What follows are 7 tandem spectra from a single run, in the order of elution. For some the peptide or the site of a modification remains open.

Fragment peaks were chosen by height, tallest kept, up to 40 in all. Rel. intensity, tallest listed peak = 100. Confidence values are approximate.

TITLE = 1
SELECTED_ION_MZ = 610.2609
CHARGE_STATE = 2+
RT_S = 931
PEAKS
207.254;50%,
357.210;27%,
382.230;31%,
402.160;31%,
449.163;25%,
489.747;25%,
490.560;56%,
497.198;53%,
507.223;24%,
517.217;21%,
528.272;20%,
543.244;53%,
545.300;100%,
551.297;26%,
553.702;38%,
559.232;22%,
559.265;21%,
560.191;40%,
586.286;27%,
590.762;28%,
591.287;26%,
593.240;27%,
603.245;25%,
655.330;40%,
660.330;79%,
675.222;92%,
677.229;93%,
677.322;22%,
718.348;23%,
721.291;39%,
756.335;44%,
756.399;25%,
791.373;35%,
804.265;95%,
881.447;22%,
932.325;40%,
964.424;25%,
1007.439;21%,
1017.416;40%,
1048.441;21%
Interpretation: C(pyrocam)REMDEQIR [70%]
Matched peaks:
545.300  y4
660.330  y5
791.373  y6
560.191  b4
675.222  b5
804.265  b6
932.325  b7
528.272  y4-NH3

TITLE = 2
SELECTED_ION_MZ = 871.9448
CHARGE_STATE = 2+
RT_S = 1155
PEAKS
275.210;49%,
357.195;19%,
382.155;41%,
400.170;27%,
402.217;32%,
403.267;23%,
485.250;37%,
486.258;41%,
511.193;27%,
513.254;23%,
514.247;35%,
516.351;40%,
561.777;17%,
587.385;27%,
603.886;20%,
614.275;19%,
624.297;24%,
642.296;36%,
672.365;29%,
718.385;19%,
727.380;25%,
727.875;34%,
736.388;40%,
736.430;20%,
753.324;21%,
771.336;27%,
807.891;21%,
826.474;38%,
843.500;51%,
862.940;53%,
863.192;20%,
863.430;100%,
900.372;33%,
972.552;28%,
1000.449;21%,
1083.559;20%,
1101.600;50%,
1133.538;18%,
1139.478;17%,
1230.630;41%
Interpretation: C(cam)KQ(-nh3)LEEEQQALQKK [65%]
Matched peaks:
275.210  y2
403.267  y3
516.351  y4
587.385  y5
843.500  y7
972.552  y8
1101.600  y9
1230.630  y10
672.365  y11++
727.875  y12++
400.170  b3
513.254  b4
642.296  b5
771.336  b6
900.372  b7
614.275  b10++
826.474  y7-NH3
1083.559  y9-H2O
382.155  b3-H2O
753.324  b6-H2O
1139.478  b9-NH3
862.940  precursor-H2O++
863.430  precursor-NH3++

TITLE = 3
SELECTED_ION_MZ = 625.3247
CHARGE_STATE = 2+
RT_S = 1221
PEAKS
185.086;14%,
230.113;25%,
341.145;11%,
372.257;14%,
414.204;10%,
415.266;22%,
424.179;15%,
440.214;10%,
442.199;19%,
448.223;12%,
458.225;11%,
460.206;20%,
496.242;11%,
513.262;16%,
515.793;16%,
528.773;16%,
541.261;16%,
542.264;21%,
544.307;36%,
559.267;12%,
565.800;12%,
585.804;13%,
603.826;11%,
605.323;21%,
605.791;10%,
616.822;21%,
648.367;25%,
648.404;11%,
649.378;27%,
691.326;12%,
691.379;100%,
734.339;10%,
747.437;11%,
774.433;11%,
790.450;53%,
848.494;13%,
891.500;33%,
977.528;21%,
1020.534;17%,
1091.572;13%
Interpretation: TGAETVFEK(carb)PK [60%]; alternatively TGAETVFEKPK(carb) [30%]
Matched peaks for the first candidate:
415.266  y3
544.307  y4
691.379  y5
790.450  y6
891.500  y7
1020.534  y8
1091.572  y9
230.113  b3
460.206  b5
559.267  b6
565.800  y10-H2O++
341.145  b4-H2O
442.199  b5-H2O
541.261  b6-H2O

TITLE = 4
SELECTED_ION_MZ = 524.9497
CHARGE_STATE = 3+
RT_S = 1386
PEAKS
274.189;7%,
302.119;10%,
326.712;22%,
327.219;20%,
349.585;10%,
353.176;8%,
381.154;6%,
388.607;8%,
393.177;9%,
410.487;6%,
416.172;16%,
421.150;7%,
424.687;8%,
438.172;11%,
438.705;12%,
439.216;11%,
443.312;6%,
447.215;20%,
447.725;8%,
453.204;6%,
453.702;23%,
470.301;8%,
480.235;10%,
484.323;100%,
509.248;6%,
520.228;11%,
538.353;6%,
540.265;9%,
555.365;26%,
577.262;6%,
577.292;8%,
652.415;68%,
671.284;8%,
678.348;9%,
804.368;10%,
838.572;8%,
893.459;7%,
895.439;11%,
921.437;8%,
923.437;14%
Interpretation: C(cam)KVHN(-nh3)EGLPAPIVR [35%]
Matched peaks:
274.189  y2
484.323  y4
555.365  y5
652.415  y6
326.712  y6++
921.437  b8
421.150  int. HN(-nh3)EG

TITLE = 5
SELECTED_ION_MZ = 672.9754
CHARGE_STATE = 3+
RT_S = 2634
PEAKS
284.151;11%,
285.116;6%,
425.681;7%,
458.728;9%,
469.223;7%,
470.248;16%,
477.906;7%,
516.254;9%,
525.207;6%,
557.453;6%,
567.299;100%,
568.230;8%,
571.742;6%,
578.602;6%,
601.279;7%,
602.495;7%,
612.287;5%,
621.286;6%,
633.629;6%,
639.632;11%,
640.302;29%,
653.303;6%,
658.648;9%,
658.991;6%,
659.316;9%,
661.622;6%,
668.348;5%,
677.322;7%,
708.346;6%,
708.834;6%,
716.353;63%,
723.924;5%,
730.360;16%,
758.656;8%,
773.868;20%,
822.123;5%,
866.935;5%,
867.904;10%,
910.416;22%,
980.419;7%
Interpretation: (carb)-GPSWDPFRDWYPAHSR [85%]
Matched peaks:
470.248  y4
567.299  y5
284.151  y5++
730.360  y6
458.728  y7++
716.353  y11++
773.868  y12++
910.416  y14++
639.632  y15+++
285.116  b3
659.316  y10-NH3++
516.254  int. DPFR

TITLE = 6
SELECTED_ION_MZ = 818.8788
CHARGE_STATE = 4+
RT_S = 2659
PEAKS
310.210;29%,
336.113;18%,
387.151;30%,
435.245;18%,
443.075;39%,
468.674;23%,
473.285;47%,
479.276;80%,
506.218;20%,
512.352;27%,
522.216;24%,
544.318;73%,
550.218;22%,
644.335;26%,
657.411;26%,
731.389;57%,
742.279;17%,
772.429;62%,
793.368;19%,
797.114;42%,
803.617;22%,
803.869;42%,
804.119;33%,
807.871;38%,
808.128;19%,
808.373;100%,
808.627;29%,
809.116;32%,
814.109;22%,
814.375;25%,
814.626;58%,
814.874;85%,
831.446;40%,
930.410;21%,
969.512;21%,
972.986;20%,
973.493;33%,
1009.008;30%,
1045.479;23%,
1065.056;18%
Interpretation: AAEDYGVTKTDM(ox)FQTVDLFEGKDLAAVQR, carrying a calcium ion in place of two protons (+37.947 Da) at an undetermined site [40%]
Matched peaks:
473.285  y4
544.318  y5
657.411  y6
772.429  y7
479.276  y9++
731.389  y13++
831.446  y15++
387.151  b4
550.218  b5
742.279  b13++
522.216  a5
814.375  precursor-H2O++++
814.626  precursor-NH3++++
814.874  precursor-NH3++++ isotope

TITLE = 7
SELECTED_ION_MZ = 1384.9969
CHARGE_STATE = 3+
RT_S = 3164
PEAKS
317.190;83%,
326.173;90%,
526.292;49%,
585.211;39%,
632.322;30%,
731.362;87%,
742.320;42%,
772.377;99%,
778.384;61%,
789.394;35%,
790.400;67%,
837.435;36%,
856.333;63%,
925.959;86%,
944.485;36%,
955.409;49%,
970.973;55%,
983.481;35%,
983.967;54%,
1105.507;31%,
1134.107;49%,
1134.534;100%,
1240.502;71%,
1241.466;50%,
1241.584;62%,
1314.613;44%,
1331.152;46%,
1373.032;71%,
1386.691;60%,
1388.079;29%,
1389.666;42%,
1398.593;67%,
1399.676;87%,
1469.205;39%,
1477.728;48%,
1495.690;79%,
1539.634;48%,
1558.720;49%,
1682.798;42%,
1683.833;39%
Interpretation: DTLTISGTPEVTC(cam)VVVDVGQDDPEVQFSWFVDNVEVR as its M+1 isotope [40%]; alternatively DTLTISGTPEVTC(cam)VVVDVGQ(deam)DDPEVQFSWFVDNVEVR [10%]
Matched peaks for the first candidate:
731.362  y6
925.959  y15++
983.481  y16++
1469.205  y25++
789.394  b8
1331.152  y23-NH3++
526.292  b5-H2O
790.400  b8 isotope

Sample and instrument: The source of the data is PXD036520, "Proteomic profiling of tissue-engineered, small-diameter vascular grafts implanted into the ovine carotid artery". Organism(s): Ovis aries. Proteomic profiling of biodegradable small-diameter tissue-engineered vascular grafts explanted from the sheep carotid artery after long-term implantation, to find molecular signatures of graft remodelling or failure. Grafts are compared with intact contralateral carotid arteries from the same animals. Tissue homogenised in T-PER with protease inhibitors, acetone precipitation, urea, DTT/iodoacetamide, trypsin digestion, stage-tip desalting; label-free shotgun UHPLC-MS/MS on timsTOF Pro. Enzymatic digestion was performed using trypsin. The peptides were measured on timsTOF Pro.